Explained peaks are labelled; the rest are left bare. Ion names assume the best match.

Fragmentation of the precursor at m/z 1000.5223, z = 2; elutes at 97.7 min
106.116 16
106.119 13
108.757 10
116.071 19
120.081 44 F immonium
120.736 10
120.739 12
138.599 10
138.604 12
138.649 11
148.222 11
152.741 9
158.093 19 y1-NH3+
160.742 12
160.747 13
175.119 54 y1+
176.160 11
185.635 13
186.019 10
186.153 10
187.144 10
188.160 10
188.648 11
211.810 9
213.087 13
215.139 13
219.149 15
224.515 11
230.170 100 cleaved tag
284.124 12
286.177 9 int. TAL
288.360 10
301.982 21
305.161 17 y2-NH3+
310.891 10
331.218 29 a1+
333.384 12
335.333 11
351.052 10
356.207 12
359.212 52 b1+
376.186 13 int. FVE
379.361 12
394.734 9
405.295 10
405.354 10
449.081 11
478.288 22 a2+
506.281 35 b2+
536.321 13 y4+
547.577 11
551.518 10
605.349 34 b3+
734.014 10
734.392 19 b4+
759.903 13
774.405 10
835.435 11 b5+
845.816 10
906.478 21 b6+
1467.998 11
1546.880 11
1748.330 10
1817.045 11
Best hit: (tmt)-EFVETALAMNETLFR
Estimated probability: 99%
Formula: C87[13C]4H143N20[15N]O27S | Bond coverage: 8 of 14 | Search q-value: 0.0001 | Source protein: Polyadenylate-binding protein 2 (Pabp2, Q7KNF2) | Residues: 148-162 | Neutral mass: 1999.030 Da | Order not shown by the fragments: L7-E11, T12-F14

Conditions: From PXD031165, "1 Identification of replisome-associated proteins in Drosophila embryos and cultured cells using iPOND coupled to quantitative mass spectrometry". The sample derives from Drosophila melanogaster. Recorded for this sample: material: whole embryos; time: 3-5 h after egg laying (post-MZT); extract: iPOND streptavidin pull-down of EdU-labelled nascent chromatin; multiplexed conditions: EdU pulse and thymidine chase replicates. Digestion enzyme: trypsin. Spectra were acquired by HCD fragmentation.